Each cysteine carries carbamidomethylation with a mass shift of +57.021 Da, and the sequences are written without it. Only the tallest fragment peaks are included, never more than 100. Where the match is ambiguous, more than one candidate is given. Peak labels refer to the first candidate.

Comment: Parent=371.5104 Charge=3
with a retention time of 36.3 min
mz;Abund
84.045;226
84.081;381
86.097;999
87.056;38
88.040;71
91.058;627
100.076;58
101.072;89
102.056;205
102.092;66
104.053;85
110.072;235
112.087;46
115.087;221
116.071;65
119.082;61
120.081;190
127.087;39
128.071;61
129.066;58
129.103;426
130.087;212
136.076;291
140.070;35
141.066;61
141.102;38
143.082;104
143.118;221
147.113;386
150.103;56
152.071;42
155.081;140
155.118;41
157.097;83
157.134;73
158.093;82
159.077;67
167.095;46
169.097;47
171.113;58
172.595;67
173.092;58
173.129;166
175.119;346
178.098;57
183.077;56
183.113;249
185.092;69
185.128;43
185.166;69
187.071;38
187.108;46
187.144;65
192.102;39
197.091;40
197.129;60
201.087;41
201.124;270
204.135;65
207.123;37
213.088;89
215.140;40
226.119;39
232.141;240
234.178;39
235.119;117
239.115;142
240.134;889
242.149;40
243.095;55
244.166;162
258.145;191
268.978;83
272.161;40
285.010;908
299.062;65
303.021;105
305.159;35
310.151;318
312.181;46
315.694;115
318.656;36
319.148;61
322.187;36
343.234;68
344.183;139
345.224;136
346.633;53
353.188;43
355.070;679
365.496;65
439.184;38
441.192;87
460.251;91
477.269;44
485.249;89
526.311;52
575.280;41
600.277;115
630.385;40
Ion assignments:
| m/z | ion |
|---|---|
| 175.119 | y1 +R |
| 232.141 | y2 +G |
| 345.224 | y3 +L |
| 460.251 | y4 +D |
| 575.280 | y5 +D |
| 239.115 | b2 +TH |
| 310.151 | b3 +A |
| 441.192 | b4 +M |
| 158.093 | y1-17 |
| 86.097 | imm. L/I |
| 88.040 | imm. D |
| 104.053 | imm. M |
| 110.072 | imm. H |
| 112.087 | imm. R-17 |
Best candidate: THAMPDDLGR (confidence 0.99)
Mods: none | Molecular formula: C45H73N15O16S | Protein: Spectrin beta chain (unc-70, E0AHA7) | Observed mass: 1111.509 Da

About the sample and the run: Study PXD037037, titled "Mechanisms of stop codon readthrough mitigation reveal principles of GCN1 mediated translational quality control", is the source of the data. Species in the dataset: Caenorhabditis elegans and Homo sapiens. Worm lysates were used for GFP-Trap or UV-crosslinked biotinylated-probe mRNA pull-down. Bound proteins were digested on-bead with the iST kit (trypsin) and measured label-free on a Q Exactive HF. The protein sample was treated with trypsin for digestion. These are HCD spectra acquired on Q Exactive HF.